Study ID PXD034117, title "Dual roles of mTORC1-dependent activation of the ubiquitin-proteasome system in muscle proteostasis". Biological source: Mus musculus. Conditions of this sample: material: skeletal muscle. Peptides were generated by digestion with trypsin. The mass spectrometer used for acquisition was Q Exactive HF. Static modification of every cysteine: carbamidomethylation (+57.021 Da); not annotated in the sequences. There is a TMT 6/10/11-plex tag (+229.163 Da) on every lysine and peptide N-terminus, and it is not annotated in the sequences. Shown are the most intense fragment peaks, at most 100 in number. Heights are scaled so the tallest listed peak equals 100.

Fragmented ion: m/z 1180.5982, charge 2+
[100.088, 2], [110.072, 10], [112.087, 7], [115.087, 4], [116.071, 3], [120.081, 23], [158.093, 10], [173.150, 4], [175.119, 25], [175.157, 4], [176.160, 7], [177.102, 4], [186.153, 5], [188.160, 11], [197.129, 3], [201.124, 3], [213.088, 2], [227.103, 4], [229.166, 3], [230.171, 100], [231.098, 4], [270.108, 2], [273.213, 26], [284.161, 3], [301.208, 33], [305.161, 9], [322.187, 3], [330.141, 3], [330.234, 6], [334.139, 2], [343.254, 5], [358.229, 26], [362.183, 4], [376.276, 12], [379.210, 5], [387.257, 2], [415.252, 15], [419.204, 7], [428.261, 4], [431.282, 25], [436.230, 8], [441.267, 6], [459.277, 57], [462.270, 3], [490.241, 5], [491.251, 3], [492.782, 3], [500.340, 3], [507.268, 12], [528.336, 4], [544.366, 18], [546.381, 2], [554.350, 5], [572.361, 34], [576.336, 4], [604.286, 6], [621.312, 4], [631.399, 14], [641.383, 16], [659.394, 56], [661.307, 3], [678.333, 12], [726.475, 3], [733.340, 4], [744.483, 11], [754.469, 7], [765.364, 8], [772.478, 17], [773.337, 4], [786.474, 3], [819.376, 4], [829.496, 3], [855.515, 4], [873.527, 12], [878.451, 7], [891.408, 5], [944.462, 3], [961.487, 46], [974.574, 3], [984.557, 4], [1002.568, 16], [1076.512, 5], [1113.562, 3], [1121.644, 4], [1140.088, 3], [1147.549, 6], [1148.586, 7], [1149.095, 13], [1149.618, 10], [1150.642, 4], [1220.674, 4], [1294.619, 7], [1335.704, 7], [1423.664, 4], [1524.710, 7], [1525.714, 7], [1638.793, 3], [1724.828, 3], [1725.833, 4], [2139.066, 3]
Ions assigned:
230.17 → whole tag
459.28 → b3
659.39 → b5
961.49 → y10-64
572.36 → b4
301.21 → b1
273.21 → a1
358.23 → b2
431.28 → a3
175.12 → y1
120.08 → Imm-F
544.37 → a4
772.48 → b6
1002.57 → b8
641.38 → b5-18
631.40 → a5
1149.10 → prec-64^2+ isotope
507.27 → y5
678.33 → y7
873.53 → b7
744.48 → a6
158.09 → y1-17
305.16 → y2-17
765.36 → y8
436.23 → y4
1148.59 → prec-64^2+
754.47 → b6-18
1525.71 → y15-64 isotope
419.20 → y4-17
1294.62 → y13-64
878.45 → y9
1335.70 → b11
1524.71 → y15-64
112.09 → Imm-R-17
441.27 → b3-18
604.29 → y6-17
1147.55 → y12-64
330.23 → a2
1076.51 → y11-64
554.35 → b4-18
490.24 → y5-17
379.21 → y3
984.56 → b8-18
362.18 → y3-17
1725.83 → y17-64 isotope
855.52 → b7-18
231.10 → TE internal
621.31 → y6
1423.66 → y14-64
1220.67 → b10
491.25 → ITEF internal
322.19 → y2
974.57 → a8
1724.83 → y17-64
330.14 → SGNA internal
201.12 → LS internal
661.31 → y7-17
334.14 → FAD internal
213.09 → TE-18 internal
Top candidate: AGTLSITEFADM(+15.99)LSGNAGGFR - 99%
Monoisotopic mass: 2359.1681 Da
Explained intensity: 81%
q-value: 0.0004
From protein: Plectin (Plec, Q9QXS1)
Precursor neutral mass: 2359.182 Da
Residues the ladder does not order: F9-A10